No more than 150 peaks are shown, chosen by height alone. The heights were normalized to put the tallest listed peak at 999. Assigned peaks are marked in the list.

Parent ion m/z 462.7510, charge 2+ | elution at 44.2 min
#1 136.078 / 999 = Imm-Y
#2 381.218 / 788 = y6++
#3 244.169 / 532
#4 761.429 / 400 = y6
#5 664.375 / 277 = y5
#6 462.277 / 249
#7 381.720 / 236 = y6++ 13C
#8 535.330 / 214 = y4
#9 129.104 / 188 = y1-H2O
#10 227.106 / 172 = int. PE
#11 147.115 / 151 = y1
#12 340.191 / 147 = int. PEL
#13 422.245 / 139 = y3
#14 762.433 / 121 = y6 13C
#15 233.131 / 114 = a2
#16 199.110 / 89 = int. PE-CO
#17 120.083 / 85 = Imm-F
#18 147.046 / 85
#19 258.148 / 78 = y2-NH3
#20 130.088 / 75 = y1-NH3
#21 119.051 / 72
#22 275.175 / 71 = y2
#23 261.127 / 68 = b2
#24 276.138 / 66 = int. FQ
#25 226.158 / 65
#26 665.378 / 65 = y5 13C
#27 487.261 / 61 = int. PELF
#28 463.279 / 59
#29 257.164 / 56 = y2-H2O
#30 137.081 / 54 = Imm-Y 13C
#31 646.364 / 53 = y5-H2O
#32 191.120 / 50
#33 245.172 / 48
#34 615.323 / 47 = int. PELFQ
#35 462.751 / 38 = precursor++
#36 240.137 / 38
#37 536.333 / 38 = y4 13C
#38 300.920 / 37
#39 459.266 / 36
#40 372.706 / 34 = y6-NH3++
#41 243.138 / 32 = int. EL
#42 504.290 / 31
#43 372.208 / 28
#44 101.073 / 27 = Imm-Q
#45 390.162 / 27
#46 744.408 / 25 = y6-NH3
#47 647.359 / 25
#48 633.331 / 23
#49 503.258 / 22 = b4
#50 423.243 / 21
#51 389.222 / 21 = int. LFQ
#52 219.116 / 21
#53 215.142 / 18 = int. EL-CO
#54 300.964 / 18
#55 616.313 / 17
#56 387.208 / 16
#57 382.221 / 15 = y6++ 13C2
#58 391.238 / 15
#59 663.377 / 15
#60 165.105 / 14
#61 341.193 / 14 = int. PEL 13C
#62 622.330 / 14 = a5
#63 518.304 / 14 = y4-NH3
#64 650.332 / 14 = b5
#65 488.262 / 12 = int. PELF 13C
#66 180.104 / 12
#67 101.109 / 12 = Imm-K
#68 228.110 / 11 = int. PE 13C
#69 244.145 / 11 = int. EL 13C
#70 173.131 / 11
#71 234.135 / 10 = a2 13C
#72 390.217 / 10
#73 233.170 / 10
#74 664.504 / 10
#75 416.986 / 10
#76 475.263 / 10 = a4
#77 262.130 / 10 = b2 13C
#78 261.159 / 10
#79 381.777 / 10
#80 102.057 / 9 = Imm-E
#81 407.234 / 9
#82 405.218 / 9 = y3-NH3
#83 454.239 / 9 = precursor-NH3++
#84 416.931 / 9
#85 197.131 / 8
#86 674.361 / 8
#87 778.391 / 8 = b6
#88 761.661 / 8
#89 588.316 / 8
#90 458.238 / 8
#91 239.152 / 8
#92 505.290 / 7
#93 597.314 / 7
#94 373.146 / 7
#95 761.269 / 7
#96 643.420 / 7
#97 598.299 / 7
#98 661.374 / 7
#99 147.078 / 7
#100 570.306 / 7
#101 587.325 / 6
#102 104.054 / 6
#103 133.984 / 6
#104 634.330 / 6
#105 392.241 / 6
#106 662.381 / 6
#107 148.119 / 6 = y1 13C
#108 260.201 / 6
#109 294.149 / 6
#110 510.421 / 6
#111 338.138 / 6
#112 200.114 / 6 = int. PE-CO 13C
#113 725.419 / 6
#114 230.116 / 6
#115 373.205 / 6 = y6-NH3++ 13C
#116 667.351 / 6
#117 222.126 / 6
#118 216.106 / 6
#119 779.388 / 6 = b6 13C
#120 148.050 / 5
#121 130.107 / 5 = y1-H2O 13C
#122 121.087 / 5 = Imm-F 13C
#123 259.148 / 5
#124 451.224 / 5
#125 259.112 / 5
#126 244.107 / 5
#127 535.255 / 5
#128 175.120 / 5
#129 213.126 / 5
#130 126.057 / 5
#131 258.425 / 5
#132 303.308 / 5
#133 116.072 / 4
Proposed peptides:
1) YPELFQK (0.99)
Mods: none | Elemental formula: C45H65N9O12 | Calculated mass: 923.4753 Da | Measured neutral mass: 923.487 Da | Residues whose order the peaks leave open: none

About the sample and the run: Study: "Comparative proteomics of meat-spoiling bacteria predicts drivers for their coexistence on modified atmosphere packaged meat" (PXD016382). Conditions of this sample: material: bacterial cells; medium: meat simulation medium; time: exponential growth phase. Enzyme used for proteolysis: trypsin. Spectra were acquired by HCD fragmentation; the instrument was Q Exactive HF-X.